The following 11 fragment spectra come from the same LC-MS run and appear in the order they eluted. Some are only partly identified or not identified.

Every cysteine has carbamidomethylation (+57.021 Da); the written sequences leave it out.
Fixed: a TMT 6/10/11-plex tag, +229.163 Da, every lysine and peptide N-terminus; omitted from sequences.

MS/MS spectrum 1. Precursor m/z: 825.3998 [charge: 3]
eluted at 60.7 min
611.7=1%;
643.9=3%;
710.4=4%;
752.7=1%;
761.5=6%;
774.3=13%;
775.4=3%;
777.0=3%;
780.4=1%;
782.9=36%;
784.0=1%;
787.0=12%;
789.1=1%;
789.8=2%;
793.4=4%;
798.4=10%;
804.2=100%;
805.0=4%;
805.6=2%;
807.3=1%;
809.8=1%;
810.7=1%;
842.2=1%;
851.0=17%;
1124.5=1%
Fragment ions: 851.0 -> y11²⁺, 774.3 -> b5 or b11²⁺
Best candidate: NM(+15.99)APDLRQDFNMM(+31.99)EQK - less likely, 20% / NM(+15.99)APDLRQDFNM(+31.99)MEQK - less likely, 15%
Too few site-determining ions to place the modification firmly.

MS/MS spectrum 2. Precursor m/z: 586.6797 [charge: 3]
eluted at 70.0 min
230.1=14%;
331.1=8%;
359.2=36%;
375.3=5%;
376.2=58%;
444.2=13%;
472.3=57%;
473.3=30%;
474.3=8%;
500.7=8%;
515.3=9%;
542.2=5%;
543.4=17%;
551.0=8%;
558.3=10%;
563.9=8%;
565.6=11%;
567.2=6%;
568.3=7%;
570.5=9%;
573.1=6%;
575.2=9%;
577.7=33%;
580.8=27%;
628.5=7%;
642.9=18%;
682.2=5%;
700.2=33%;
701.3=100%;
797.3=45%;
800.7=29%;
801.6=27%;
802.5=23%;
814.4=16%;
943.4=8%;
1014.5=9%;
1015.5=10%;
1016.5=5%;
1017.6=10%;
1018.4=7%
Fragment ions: 375.3 -> y3 +SLR, 565.6 -> y9²⁺, 700.2 -> y11²⁺ +LR, 359.2 -> b1 +E, 472.3 -> b2 +L, 628.5 -> b3 +R, 642.9 -> b8²⁺, 331.1 -> a1, 444.2 -> y7²⁺ or a2, 500.7 -> y8²⁺ or b6²⁺, 580.8 -> precursor-H2O³⁺
Best candidate: ELRELEQRVSLR isolated at M+1 - almost certain, 99%
Monoisotopic mass: 1756.0158 Da | Residues the ladder does not order: E4-R8, S10-R12

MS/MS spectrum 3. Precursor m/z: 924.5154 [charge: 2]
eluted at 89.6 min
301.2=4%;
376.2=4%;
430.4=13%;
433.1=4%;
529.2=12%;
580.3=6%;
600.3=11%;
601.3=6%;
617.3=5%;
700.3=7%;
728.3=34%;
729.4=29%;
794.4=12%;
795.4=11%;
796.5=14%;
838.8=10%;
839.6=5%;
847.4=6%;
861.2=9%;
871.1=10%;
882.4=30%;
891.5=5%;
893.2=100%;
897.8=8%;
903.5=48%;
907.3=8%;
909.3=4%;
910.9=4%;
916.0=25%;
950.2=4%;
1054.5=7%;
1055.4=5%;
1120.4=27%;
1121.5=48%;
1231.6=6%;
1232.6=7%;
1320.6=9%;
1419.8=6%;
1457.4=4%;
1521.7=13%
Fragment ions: 376.2 -> y1 +K, 433.1 -> y2 +G, 580.3 -> y3 +F, 794.4 -> y5 +TI, 1120.4 -> y9, 301.2 -> b1 +A, 430.4 -> b2 +Q(+0.98), 529.2 -> b3 +V, 600.3 -> b4 +A, 728.3 -> b5 +Q, 882.4 -> b7 +PG, 1054.5 -> b9 +GD, 891.5 -> y6-H2O, 1231.6 -> y10-NH3, 700.3 -> a5, 601.3 -> b4 M+1, 1055.4 -> b9 M+1
Best candidate: AQ(+0.98)VAQPGGDTIFGK - highly likely, 95%
Monoisotopic mass: 1847.0195 Da | Residues the ladder does not order: P6-G7, G8-D9, T10-I11

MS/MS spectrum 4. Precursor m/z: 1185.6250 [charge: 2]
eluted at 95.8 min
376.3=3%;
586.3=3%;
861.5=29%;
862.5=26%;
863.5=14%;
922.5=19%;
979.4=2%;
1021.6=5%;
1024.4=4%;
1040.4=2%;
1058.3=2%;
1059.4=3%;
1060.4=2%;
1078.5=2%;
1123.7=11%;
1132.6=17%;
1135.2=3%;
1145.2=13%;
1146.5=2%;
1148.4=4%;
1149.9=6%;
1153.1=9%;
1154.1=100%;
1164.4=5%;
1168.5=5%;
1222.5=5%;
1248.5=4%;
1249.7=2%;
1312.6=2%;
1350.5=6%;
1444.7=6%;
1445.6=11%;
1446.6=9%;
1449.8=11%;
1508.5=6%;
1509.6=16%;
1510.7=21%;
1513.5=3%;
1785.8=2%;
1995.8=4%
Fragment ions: 376.3 -> y1 +K, 861.5 -> y5, 586.3 -> b4, 1058.3 -> b9, 1145.2 -> b10 +S, 1508.5 -> b13 +M(+15.99)TD, 1059.4 -> y7-H2O, 1040.4 -> b9-H2O
Best candidate: GGLEGQSSISM(+15.99)TDPQFLK isolated at M+1 - more likely than not, 80%

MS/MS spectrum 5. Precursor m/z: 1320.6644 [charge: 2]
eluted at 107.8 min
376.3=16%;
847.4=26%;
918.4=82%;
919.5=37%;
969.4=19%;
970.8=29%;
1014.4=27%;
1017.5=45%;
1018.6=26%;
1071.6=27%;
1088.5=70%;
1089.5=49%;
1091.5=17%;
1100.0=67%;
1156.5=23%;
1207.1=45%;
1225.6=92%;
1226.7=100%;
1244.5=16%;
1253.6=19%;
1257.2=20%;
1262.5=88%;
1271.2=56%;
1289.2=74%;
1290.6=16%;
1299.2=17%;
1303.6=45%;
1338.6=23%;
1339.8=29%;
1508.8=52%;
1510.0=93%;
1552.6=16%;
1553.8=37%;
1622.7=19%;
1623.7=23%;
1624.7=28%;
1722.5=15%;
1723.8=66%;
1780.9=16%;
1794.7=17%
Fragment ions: no assignments
Best candidate: no confident match

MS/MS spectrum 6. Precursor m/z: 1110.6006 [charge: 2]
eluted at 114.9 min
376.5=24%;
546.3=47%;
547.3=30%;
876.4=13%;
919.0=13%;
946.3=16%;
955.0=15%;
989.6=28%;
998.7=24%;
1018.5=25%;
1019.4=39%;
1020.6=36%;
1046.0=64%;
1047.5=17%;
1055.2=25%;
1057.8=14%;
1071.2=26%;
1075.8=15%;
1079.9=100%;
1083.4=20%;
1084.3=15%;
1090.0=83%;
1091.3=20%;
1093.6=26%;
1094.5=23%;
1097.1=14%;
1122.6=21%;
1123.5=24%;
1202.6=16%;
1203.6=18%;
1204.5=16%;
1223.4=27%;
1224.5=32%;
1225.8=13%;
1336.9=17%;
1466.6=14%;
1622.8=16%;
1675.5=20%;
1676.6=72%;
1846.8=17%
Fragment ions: no assignments
Best candidate: no peptide assigned

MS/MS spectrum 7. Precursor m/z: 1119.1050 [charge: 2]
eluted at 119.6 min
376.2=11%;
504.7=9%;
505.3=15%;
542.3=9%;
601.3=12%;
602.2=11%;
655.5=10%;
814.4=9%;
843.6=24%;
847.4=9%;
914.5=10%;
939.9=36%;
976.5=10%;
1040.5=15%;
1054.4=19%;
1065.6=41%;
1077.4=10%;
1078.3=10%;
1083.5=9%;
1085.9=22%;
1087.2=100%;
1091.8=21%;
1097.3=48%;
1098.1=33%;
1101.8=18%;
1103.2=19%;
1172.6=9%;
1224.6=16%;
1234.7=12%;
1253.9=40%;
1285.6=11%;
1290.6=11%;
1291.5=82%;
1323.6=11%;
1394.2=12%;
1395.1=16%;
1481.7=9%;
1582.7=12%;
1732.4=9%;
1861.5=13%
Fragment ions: 376.2 -> y1 +K, 505.3 -> y2 +E, 847.4 -> y5 +LND, 976.5 -> y6 +E, 1077.4 -> y7 +T, 1224.6 -> y8 +F, 1323.6 -> y9 +V, 1481.7 -> y11 +GT, 1582.7 -> y12 +T, 542.3 -> b3 +PSQ, 655.5 -> b4 +I, 914.5 -> b7 +TGT
Best candidate: PSQITGTVFTELNDEK - almost certain, 99%
Monoisotopic mass: 2236.1993 Da | Residues the ladder does not order: P1-Q3, G6-T7, L12-D14

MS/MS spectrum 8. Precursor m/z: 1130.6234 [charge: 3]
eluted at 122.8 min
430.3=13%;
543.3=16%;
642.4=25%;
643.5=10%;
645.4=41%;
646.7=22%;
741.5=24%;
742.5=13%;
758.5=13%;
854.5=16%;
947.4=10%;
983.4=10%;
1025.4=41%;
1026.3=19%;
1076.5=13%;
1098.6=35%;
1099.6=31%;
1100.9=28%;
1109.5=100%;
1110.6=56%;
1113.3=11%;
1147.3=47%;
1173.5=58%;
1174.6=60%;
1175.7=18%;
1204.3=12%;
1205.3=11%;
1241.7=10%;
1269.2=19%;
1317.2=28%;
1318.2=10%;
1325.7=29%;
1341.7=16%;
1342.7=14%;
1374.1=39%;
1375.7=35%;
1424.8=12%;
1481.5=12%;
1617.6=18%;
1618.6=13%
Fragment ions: 645.4 -> y4, 758.5 -> y5 +L, 1173.5 -> y10, 1025.4 -> y18²⁺, 1204.3 -> y22²⁺, 1325.7 -> y24²⁺ +IE, 430.3 -> b2 +AE, 543.3 -> b3 +L, 642.4 -> b4 +V, 741.5 -> b5 +V, 854.5 -> b6 +I, 1098.6 -> b8 +ED, 1341.7 -> b11 +AAT, 1109.5 -> b19²⁺, 1317.2 -> b24²⁺, 643.5 -> b4 M+1, 742.5 -> b5 M+1, 1342.7 -> b11 M+1
Best candidate: AELVVIEDAATPREPAPLN(+0.98)GSAAELPATK - about even, 50%

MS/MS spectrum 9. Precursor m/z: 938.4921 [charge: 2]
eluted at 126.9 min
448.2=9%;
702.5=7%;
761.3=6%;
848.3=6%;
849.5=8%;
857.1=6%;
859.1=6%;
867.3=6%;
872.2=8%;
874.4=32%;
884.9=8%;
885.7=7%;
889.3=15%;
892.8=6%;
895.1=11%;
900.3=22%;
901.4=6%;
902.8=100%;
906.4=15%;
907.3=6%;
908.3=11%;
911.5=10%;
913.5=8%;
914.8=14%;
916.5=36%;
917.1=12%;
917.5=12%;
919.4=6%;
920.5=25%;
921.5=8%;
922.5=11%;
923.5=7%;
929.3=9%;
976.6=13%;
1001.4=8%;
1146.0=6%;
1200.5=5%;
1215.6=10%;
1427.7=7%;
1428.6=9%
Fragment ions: 976.6 -> y7, 900.3 -> b6, 1215.6 -> b8 +W(+15.99)L, 1428.6 -> y11-H2O, 929.3 -> precursor-H2O²⁺, 901.4 -> b6 M+1
Best candidate: EALQNDW(+15.99)LPFELR - less likely, 25%

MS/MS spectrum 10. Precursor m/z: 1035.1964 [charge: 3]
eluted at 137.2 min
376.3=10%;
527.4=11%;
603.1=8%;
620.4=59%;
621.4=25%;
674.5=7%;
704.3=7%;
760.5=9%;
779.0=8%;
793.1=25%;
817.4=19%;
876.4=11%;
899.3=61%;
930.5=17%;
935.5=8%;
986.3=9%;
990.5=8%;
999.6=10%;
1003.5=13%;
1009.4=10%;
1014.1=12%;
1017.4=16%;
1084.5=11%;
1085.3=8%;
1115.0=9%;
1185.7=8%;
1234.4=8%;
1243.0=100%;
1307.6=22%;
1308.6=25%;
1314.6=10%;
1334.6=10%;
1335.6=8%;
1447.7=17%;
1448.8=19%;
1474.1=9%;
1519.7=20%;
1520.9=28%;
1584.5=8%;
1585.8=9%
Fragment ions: 376.3 -> y1 +K, 620.4 -> y3 +PF, 935.5 -> y6 +AED, 1307.6 -> y9 +PFQ, 1519.7 -> y11 +PD, 760.5 -> y11²⁺, 1014.1 -> y15²⁺, 1115.0 -> y17²⁺ +NS, 527.4 -> b3 +ALL, 674.5 -> b4 +F, 876.4 -> b6 +SN(+0.98), 990.5 -> b7 +N, 1334.6 -> b10 +SQE, 1447.7 -> b11 +L, 793.1 -> b12²⁺ +H, 899.3 -> b14²⁺ +PD, 1243.0 -> b20²⁺, 621.4 -> y3 M+1, 1335.6 -> b10 M+1, 1448.8 -> b11 M+1
Best candidate: ALLFSN(+0.98)NSQELHPDPFQAEDPFK - more likely than not, 65% / ALLFSNN(+0.98)SQELHPDPFQAEDPFK - less likely, 30%
Too few site-determining ions to place the modification firmly.

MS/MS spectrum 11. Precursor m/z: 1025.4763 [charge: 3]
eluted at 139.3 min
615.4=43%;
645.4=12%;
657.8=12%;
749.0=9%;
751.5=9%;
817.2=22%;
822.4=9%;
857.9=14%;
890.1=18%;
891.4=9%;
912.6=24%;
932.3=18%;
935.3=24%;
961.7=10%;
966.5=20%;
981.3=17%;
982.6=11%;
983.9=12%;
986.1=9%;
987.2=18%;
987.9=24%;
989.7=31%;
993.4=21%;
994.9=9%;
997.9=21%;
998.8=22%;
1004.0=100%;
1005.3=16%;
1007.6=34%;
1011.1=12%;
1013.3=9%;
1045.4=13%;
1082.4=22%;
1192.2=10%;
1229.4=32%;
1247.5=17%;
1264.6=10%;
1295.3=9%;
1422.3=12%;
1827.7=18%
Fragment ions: 817.2 -> y7, 932.3 -> y8 +D, 1045.4 -> y9 +L, 1247.5 -> y10 +W(+15.99), 935.3 -> b7, 1082.4 -> b8 +F, 749.0 -> b14²⁺, 822.4 -> b15²⁺ +F, 857.9 -> b16²⁺ +A, 1827.7 -> b17 +L, 1422.3 -> b25²⁺, 1229.4 -> y10-H2O, 987.9 -> y19-H2O²⁺
Best candidate: GDM(+15.99)DSLAFGGGGGEFALW(+15.99)LDGDLYHGR - about even, 40%

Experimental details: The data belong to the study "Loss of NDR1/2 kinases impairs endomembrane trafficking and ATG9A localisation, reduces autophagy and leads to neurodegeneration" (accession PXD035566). Biological source: Mus musculus. Conditions of this sample: strain: C57BL/6J background; material: hippocampus; time: postnatal day 20; extract: total proteome (phospho-enrichment flow-through), high-pH reversed-phase fraction; tmt mix: 5 control and 5 Ndr1/2 double knockout hippocampi; fraction: high-pH fraction 4. Proteolysis was carried out with trypsin. Recorded with CID fragmentation (instrument: Orbitrap Eclipse). Fragments were measured at unit resolution, so match them within 0.5 m/z.